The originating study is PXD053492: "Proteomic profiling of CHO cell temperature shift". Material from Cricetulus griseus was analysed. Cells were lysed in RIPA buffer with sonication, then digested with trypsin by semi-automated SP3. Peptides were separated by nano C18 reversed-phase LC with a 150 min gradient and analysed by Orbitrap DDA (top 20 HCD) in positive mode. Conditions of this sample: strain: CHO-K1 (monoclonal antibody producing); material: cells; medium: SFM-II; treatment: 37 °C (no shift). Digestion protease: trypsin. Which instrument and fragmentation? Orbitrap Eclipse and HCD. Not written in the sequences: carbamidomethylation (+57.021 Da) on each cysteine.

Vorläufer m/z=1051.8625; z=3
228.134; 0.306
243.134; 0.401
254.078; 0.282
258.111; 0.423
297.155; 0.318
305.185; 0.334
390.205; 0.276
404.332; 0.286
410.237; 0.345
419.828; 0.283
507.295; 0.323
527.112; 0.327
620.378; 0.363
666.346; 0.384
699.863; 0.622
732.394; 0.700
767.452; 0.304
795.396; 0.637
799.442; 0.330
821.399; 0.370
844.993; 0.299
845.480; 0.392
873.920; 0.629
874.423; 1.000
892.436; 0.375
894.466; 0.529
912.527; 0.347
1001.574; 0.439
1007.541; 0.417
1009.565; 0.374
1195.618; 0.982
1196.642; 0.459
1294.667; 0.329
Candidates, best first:
1. GLGLVYELGSEQDQQELVSTLVETLM[+15.9949]TGK - probable
Molecular formula: C136H225N33O50S | Share of listed intensity explained: 35% | Bond coverage: 10 of 28 | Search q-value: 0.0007 | Protein: Proteasome adapter and scaffold protein ECM29 (Ecpas, A0A9J7JAL6) | Protein's organism: Cricetulus griseus | Order not shown by the fragments: G1-G3, L4-E7, G9-L17, S19-T20, T24-M26, T27-K29
Interpreted peaks:
m/z 1195.618: y11
m/z 732.394: b7
m/z 795.396: y7
m/z 894.466: y8
m/z 1007.541: y9
m/z 845.480: b8
m/z 666.346: y6
m/z 305.185: y3
m/z 1294.667: y12
m/z 228.134: b3